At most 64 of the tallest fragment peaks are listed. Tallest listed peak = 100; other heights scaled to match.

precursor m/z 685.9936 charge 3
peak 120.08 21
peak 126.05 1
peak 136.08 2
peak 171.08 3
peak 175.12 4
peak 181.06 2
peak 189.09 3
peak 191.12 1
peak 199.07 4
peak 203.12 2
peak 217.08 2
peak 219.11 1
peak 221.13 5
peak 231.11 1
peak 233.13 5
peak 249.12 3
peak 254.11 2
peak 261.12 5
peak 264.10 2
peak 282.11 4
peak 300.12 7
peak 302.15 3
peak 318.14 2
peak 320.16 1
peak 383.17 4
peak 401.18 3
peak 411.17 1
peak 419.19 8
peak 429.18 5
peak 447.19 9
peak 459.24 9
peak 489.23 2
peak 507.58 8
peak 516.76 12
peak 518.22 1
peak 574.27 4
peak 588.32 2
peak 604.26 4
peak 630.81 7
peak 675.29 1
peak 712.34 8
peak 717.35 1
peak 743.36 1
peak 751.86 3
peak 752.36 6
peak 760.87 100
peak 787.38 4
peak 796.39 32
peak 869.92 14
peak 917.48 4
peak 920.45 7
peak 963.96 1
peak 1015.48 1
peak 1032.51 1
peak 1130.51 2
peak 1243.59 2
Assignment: ESTFAPYIDDLSEEQRR, very strong
PTMs: none; Formula: C88H134N24O33; Calculated mass: 2054.9545 Da; Precursor error: +2.2 ppm; Explained intensity: 83%; Bond coverage: 12 of 16; From protein: Reticulon-1 (RTN1, Q16799); Organism: Homo sapiens; Neutral mass: 2054.959 Da; Stretches of unproven order: L11-E13, E14-R16
Explained peaks:
peak 120.08 21 <imm. F>
peak 126.05 1 <none>
peak 136.08 2 <imm. Y>
peak 171.08 3 <none>
peak 175.12 4 <y1>
peak 181.06 2 <none>
peak 189.09 3 <a2>
peak 191.12 1 <int(FA-CO)>
peak 199.07 4 <b2-H2O>
peak 203.12 2 <none>
peak 217.08 2 <b2>
peak 219.11 1 <int(FA)>
peak 221.13 5 <int(TF-CO)>
peak 231.11 1 <int(TF-H2O)>
peak 233.13 5 <int(PY-CO)>
peak 249.12 3 <int(TF)>
peak 254.11 2 <none>
peak 261.12 5 <int(PY)>
peak 264.10 2 <none>
peak 282.11 4 <none>
peak 300.12 7 <b3-H2O>
peak 302.15 3 <int(TFA-H2O)>
peak 318.14 2 <none>
peak 320.16 1 <int(TFA)>
peak 383.17 4 <none>
peak 401.18 3 <none>
peak 411.17 1 <none>
peak 419.19 8 <none>
peak 429.18 5 <none>
peak 447.19 9 <b4-H2O>
peak 459.24 9 <none>
peak 489.23 2 <int(PYID)>
peak 507.58 8 <none>
peak 516.76 12 <y8++>
peak 518.22 1 <b5-H2O>
peak 574.27 4 <y9++>
peak 588.32 2 <y4>
peak 604.26 4 <int(PYIDD)>
peak 630.81 7 <y10++>
peak 675.29 1 <none>
peak 712.34 8 <y11++>
peak 717.35 1 <int(PYIDDL)>
peak 743.36 1 <none>
peak 751.86 3 <y12-H2O++>
peak 752.36 6 <y12-NH3++>
peak 760.87 100 <y12++>
peak 787.38 4 <none>
peak 796.39 32 <y13++>
peak 869.92 14 <y14++>
peak 917.48 4 <y7>
peak 920.45 7 <y15++>
peak 963.96 1 <y16++>
peak 1015.48 1 <y8-NH3>
peak 1032.51 1 <y8>
peak 1130.51 2 <y9-NH3>
peak 1243.59 2 <y10-NH3>

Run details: The sample was taken from Homo sapiens. For these spectra the fragmentation method was HCD.